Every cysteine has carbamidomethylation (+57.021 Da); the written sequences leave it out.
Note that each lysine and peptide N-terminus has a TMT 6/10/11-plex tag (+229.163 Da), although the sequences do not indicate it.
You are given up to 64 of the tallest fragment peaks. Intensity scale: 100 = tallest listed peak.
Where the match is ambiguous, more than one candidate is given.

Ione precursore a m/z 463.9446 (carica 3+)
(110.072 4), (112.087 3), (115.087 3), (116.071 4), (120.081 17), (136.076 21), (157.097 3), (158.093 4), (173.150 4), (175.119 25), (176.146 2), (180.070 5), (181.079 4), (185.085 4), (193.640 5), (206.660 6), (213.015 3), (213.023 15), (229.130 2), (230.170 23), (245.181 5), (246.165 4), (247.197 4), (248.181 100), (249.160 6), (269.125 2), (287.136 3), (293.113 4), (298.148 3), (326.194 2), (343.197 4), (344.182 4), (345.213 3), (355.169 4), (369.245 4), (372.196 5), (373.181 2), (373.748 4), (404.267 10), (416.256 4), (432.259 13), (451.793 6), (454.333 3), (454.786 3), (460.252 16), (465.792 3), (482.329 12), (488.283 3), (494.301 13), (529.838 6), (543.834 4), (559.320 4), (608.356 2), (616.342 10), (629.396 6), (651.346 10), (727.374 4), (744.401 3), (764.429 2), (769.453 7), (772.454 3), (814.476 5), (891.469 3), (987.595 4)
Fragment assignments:
| m/z | ion |
|---|---|
| 175.119 | y1 |
| 460.252 | y4 |
| 559.320 | y5 |
| 616.342 | y6 |
| 744.401 | y7 |
| 891.469 | y8 |
| 193.640 | b1++ |
| 416.256 | b5++ |
| 465.792 | b6++ |
| 987.595 | b7 |
| 494.301 | b7++ |
| 543.834 | b8++ |
| 608.356 | b9++ |
| 158.093 | y1-NH3 |
| 287.136 | y2-NH3 |
| 727.374 | y7-NH3 |
| 482.329 | b2-NH3 |
| 629.396 | b3-NH3 |
| 814.476 | b5-NH3 |
| 112.087 | Imm-R-NH3 |
| 120.081 | Imm-F |
| 230.170 | intact tag |
Rank 1: RIFQGVGVER [99%]
PTMs: only the fixed ones
Chemical formula: C59[13C]4H105N18[15N]O16
Calculated mass: 1388.8091 Da
Explained intensity: 36%
Bonds covered: 9 of 9

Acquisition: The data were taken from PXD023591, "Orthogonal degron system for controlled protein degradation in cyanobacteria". Sample: Synechococcus elongatus PCC 7942 = FACHB-805. Conditions of this sample: strain: PCC 7942; method: TMT labelling, nanoLC-MS/MS Q Exactive HF-X, HCD DDA; mixed conditions: uninduced, 2 h induced, 4 h induced degron system (3 replicates each). Proteolytic enzyme: trypsin.